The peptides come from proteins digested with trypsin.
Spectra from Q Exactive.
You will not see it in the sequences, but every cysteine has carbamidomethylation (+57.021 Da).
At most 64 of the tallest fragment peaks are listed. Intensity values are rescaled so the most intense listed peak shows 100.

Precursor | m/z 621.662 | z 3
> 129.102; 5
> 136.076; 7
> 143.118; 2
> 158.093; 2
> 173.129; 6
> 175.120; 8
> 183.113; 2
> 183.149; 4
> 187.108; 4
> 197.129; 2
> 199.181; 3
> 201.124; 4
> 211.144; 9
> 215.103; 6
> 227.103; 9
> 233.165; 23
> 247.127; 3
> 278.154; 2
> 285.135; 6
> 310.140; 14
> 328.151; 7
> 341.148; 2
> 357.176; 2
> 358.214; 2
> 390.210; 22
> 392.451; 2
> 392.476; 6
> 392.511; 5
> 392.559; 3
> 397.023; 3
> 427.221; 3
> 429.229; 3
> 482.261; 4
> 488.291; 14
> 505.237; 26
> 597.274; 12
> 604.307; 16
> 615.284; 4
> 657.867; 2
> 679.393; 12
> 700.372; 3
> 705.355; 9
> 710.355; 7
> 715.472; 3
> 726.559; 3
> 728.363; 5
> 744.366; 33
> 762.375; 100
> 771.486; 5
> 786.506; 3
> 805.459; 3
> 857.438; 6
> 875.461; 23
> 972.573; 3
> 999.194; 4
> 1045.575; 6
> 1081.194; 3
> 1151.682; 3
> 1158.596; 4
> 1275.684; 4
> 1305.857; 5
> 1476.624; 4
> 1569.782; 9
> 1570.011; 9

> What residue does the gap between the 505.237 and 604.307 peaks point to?
The observed gap, 99.070, agrees with the residue mass of valine (V), 99.068.

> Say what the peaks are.
158.093 -> y1-NH3+; 173.129 -> internal TV-CO; 175.120 -> y1+; 183.113 -> internal TV-H2O; 183.149 -> internal LP-CO; 187.108 -> internal VD-CO; 201.124 -> internal TV; 211.144 -> internal LP; 215.103 -> internal VD; 227.103 -> internal PE; 233.165 -> a2+; 310.140 -> internal PET-H2O; 328.151 -> internal PET; 358.214 -> b3+; 390.210 -> y3+; 427.221 -> internal PETV; 429.229 -> y8-H2O++; 505.237 -> y4+; 604.307 -> y5+; 615.284 -> internal PETVMG; 705.355 -> y6+; 744.366 -> y7-H2O+; 762.375 -> y7+; 875.461 -> y8+; 1045.575 -> y10+; 1158.596 -> y11-H2O+; 1275.684 -> y12+

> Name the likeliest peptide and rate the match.
1. FLPETVMGLIGTVDTNR [99%]

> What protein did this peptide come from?
DNA polymerase III subunit alpha (dnaE, A0A0B7GS92, Treponema phagedenis), residues 1024 to 1040.

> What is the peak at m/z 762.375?
Ion y7+ is the peak at m/z 762.375: the last 7 residues (GTVDTNR), charge 1+.

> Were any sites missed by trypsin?
No.

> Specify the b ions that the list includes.
b3.